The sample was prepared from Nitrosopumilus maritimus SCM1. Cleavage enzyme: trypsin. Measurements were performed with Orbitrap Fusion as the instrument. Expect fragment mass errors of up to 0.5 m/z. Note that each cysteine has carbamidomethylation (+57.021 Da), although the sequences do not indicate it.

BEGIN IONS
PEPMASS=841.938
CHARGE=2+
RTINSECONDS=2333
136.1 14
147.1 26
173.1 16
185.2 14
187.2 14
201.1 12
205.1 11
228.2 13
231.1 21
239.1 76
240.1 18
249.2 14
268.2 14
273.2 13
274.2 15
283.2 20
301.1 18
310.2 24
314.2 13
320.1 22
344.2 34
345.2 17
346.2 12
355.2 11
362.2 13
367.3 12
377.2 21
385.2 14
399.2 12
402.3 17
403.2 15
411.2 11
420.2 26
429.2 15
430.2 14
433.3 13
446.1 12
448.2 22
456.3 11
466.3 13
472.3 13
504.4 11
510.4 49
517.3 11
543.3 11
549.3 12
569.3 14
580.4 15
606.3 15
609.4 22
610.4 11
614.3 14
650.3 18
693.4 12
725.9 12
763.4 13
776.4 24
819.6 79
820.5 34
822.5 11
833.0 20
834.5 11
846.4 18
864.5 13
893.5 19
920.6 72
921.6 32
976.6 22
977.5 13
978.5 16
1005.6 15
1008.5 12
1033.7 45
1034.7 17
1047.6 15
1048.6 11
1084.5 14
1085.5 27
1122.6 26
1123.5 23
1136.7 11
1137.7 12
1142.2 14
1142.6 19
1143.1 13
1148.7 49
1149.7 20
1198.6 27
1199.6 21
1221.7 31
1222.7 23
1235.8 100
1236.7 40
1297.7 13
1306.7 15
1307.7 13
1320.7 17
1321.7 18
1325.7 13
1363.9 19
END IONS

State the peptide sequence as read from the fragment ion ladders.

Precursor (2+) at m/z 841.938: neutral mass 1681.861 Da.

The y-ion series, read from the C-terminus, with a start of 19.018 (water plus a proton):
y1 147.1: +128.1 = K/Q
y2 310.2: +163.1 = Y
y4 510.4: +200.2 = perhaps A + E, or L/I + S, or T + V (order unknown)
y5 609.4: +99.0 = V
y7 819.6: +210.2 = perhaps L/I + P (order unknown)
y8 920.6: +101.0 = T
y9 1033.7: +113.1 = L/I
y10 1148.7: +115.0 = D
y11 1235.8: +87.1 = S
y12 1306.7: +70.9 = A
y13 1363.9: +57.2 = G
End of the y ladder to MH+: 319.0 = perhaps R + Y (order unknown)

b ladder, read from the N-terminal end, beginning with a proton (1.007):
b2 205.1: +204.1 = perhaps F + G, or G + M(+15.99) (order unknown)
b3 320.1: +115.0 = D
b4 377.2: +57.1 = G
b5 448.2: +71.0 = A
b7 650.3: +202.1 = perhaps A + M, or D + S, or T + T (order unknown)
b8 763.4: +113.1 = L/I
b9 864.5: +101.1 = T

These steps get as far as {204.1}DGASDLT{210.2}V{200.2}Y(K/Q), leaving the gaps open. L is written for L/I.

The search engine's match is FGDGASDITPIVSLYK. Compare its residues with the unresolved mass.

The gap of 204.1 is FG, calculated 204.090.
The gap of 210.2 is PI, calculated 210.137.
The gap of 200.2 is SL, calculated 200.116.
Whole peptide: calculated 1681.856 Da, measured 1681.861.

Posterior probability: 99%
Identified fragments:
136.1  Imm-Y
147.1  y1
187.2  b2-H2O
205.1  b2
310.2  y2
320.1  b3
377.2  b4
420.2  a5
448.2  b5
510.4  y4
517.3  b6-H2O
609.4  y5
610.4  y5+i
650.3  b7
763.4  b8
819.6  y7
820.5  y7+i
833.0  precursor-H2O²⁺
846.4  b9-H2O
864.5  b9
920.6  y8
921.6  y8+i
1033.7  y9
1034.7  y9+i
1148.7  y10
1149.7  y10+i
1235.8  y11
1236.7  y11+i
1306.7  y12
1307.7  y12+i
1363.9  y13